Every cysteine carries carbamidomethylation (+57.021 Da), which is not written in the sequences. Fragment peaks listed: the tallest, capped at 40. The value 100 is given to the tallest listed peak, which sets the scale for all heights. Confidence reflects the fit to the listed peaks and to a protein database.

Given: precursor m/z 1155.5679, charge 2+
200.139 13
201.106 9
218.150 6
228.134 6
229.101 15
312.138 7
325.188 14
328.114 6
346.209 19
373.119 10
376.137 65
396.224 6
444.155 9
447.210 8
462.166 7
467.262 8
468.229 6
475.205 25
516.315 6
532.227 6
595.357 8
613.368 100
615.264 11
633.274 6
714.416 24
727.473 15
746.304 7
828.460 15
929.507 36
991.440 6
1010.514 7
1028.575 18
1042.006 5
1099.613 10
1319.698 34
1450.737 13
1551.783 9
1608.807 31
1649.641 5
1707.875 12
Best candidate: NLPMM[Oxidation]VGTMYGAVTNTPGLGAAK
Chance of being right: 0.65
Alternative assignments: NLPM[Oxidation]MVGTMYGAVTNTPGLGAAK, 0.35
Positional isomers that this scan does not fully resolve.
Peak identities (top candidate): 200.139 (a2), 201.106 (internal PM-CO), 218.150 (y2), 228.134 (b2), 229.101 (internal PM), 325.188 (b3), 346.209 (y4), 376.137 (internal PMM[Oxidation]), 396.224 (internal PGLGA), 467.262 (internal PGLGAA), 475.205 (internal PMM[Oxidation]V), 516.315 (y6), 532.227 (internal PMM[Oxidation]VG), 613.368 (y7), 633.274 (internal PMM[Oxidation]VGT), 714.416 (y8), 828.460 (y9), 929.507 (y10), 991.440 (b9), 1028.575 (y11), 1042.006 (y21++), 1099.613 (y12), 1319.698 (y14), 1450.737 (y15), 1551.783 (y16), 1608.807 (y17), 1707.875 (y18)

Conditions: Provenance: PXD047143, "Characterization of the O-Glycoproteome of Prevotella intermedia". The analysed material came from Prevotella intermedia ATCC 25611 = DSM 20706. Sample conditions: strain: ATCC 25611. Peptides were generated by digestion with trypsin. Spectra were acquired on Orbitrap Fusion Lumos.